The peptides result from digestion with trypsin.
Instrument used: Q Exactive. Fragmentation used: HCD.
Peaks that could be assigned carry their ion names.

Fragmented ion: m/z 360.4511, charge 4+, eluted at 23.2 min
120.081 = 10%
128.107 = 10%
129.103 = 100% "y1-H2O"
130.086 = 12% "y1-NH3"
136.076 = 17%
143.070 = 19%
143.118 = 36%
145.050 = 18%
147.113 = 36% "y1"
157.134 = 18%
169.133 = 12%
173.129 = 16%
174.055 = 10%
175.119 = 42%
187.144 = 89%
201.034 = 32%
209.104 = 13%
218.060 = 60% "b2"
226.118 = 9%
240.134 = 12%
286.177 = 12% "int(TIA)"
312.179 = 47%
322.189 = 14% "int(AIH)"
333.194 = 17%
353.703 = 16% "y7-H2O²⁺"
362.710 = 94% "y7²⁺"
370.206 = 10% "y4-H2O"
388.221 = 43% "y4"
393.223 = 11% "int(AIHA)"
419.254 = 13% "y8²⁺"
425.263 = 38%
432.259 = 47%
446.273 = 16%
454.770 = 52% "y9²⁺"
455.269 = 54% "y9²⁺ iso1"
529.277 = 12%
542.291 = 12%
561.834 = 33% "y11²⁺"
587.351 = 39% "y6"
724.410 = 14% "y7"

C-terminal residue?
K, that is, lysine.

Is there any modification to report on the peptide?
Yes, this peptide carries carbamidomethylation on C2.

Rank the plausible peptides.
* GC[+57.0215]VTIAIHAKPGSK, probability 99%

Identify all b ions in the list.
b2.